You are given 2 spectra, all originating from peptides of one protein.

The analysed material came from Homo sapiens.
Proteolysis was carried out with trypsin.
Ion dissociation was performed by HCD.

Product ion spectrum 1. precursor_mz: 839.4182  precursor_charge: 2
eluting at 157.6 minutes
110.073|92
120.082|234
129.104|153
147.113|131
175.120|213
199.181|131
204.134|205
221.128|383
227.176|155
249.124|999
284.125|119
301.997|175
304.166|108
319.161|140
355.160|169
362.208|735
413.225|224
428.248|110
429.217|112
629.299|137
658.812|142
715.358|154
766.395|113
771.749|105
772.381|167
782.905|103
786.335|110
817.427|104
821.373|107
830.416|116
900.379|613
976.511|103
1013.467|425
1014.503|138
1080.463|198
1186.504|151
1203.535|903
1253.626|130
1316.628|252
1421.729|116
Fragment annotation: 175.120 (y1); 413.225 (y3); 786.335 (y6); 900.379 (y7); 1013.467 (y8); 1203.535 (y9); 1316.628 (y10); 658.812 (y10^2+); 715.358 (y11^2+); 249.124 (b2); 362.208 (b3); 1186.504 (y9-NH3); 221.128 (a2); 830.416 (precursor-H2O^2+); 199.181 (LI-CO internal); 227.176 (LI internal); 304.166 (IW[Trp->Kynurenin] internal); 110.073 (imm(H)); 120.082 (imm(F))
Plausible peptides:
1. TFLIW[Trp->Kynurenin]INEEDHTR: probable, 90%

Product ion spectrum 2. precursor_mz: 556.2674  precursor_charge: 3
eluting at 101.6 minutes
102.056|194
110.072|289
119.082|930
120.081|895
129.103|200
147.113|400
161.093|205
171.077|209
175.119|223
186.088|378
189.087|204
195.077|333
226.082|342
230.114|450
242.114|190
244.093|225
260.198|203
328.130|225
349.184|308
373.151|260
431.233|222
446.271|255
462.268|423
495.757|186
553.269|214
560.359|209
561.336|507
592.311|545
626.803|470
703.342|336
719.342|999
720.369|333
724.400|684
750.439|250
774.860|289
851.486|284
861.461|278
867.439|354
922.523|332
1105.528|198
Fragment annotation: 175.119 (y1); 349.184 (y3); 462.268 (y4); 561.336 (y5); 724.400 (y6); 861.461 (y7); 431.233 (y7^2+); 495.757 (y8^2+); 1105.528 (y9); 553.269 (y9^2+); 626.803 (y10^2+); 719.342 (y12^2+); 230.114 (b2); 774.860 (y13-NH3^2+); 186.088 (QG internal); 102.056 (imm(E)); 110.072 (imm(H)); 120.081 (imm(F))
Plausible peptides:
1. TQGQFDEHYVLSSR: confident, 99%

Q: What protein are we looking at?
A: Creatine kinase S-type, mitochondrial (CKMT2, P17540).

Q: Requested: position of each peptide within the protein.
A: TQGQFDEHYVLSSR (151-164), TFLIWINEEDHTR (258-270).

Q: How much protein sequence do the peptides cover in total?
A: 6% of the sequence (27 out of 419 residues).